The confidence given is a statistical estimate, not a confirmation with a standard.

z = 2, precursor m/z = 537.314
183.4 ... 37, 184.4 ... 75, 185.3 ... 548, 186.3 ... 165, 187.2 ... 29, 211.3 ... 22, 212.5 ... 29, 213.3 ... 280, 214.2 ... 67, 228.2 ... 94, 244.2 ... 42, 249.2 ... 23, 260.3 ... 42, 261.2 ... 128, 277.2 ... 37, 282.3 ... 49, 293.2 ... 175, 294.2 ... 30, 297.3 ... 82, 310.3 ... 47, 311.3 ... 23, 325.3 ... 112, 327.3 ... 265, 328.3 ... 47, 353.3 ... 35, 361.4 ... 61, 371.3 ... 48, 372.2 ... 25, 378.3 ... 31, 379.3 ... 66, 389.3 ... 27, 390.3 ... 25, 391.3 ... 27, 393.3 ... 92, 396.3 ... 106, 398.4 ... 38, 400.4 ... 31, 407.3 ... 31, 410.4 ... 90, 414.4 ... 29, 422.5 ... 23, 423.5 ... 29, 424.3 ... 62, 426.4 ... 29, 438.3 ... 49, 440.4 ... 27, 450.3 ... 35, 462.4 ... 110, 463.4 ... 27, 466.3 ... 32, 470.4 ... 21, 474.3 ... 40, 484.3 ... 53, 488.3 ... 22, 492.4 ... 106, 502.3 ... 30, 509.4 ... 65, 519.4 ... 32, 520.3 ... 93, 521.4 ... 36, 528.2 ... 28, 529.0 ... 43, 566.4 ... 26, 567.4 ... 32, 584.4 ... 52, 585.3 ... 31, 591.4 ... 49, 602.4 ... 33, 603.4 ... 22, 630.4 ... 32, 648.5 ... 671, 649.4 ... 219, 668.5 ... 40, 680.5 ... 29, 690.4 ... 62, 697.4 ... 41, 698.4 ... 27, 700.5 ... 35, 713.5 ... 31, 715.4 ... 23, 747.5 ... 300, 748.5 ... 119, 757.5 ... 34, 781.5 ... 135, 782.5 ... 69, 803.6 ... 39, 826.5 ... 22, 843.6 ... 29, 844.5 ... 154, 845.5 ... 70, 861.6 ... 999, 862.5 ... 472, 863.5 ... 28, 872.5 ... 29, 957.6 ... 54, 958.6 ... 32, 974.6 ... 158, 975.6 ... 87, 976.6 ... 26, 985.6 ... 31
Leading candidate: VLNVGETTIK
How sure: near certain, 99%
Molecular formula: C47H84N12O16 | Calculated monoisotopic mass: 1072.6128 Da | Share of listed intensity explained: 58% | Stretches of unproven order: I9-K10
Matched peaks: y8 861.6, y6 648.5, a2 185.3, y8 M+1 862.5, y7 747.5, b2 213.3, b3 327.3, y6 M+1 649.4, y9 974.6, y8-NH3 844.5, y7 M+1 748.5, y4 462.4, y9 M+1 975.6, y8-NH3 M+1 845.5, y3 361.4, y9-NH3 957.6, y5 591.4, b3-NH3 310.3, y2 260.3, a4 398.4, y9-NH3 M+1 958.6, b5-NH3 466.3, y6-H2O 630.4, b7 713.5, y8-H2O 843.6, b4 426.4, y4 M+1 463.4

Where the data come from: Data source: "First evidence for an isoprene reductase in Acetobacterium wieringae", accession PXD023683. Conditions of this sample: organism: enrichment culture (Acetobacterium wieringae and Comamonas sp.); material: cells; medium: H2/bicarbonate minimal medium; treatment: no isoprene; time: 10 days. Proteins were cut into peptides with trypsin. MS/MS on Orbitrap Fusion Lumos, fragmentation by HCD. Expect fragment mass errors of up to 0.5 m/z.